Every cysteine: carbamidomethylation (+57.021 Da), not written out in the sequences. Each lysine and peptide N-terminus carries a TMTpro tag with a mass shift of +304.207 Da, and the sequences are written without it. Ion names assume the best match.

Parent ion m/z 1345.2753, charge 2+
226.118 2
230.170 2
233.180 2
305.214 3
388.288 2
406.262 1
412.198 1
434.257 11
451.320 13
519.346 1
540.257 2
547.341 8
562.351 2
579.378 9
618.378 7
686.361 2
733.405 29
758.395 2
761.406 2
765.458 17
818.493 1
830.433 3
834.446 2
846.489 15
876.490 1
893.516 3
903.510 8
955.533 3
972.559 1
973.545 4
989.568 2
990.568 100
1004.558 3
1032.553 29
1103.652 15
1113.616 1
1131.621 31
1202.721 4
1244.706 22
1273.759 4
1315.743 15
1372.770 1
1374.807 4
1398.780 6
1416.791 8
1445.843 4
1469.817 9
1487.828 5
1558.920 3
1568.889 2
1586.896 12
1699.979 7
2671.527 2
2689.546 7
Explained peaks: 451.320 is y1 +K, 579.378 is y2 +Q, 765.458 is y3 +W, 893.516 is y4 +Q, 990.568 is y5 +P, 1103.652 is y6 +I, 1202.721 is y7 +V, 1273.759 is y8 +A, 1374.807 is y9 +T, 1445.843 is y10 +A, 1558.920 is y11 +L, 434.257 is b1 +E, 547.341 is b2 +I, 618.378 is b3 +A, 733.405 is b4 +D, 846.489 is b5 +L, 903.510 is b6 +G, 1032.553 is b7 +E, 1131.621 is b8 +V, 1244.706 is b9 +L, 1315.743 is b10 +A, 1416.791 is b11 +T, 1487.828 is b12 +A, 1586.896 is b13 +V, 1699.979 is b14 +I, 562.351 is y2-NH3, 876.490 is y4-NH3, 973.545 is y5-NH3, 1113.616 is b8-H2O, 1398.780 is b11-H2O, 1469.817 is b12-H2O, 1568.889 is b13-H2O, 406.262 is a1, 519.346 is a2, 818.493 is a5, 1004.558 is a7, 2689.546 is precursor, 226.118 is internal PQ, 412.198 is internal PQW, 540.257 is internal PQWQ, 305.214 is tag ion
Top hit: EIADLGEVLATAVIPQWQK, probability 99%
Formula: C111[13C]14H203N25[15N]4O35
Calculated monoisotopic mass: 2688.5347 Da
Error: +0.5 ppm
Protein match: Alanine--tRNA ligase, cytoplasmic (Aars1, P50475)
Taxon: Rattus norvegicus
Order not fixed by the main ion series: none

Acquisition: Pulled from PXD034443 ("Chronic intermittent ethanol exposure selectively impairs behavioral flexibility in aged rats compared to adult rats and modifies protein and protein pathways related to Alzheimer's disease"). Derived from Rattus norvegicus. Experimental condition: material: hippocampus; time: aged (70 weeks old at start); tmt mix: ethanol gavage and water gavage rats; fraction: 13. Digestion was done with trypsin. Source instrument: Q Exactive HF.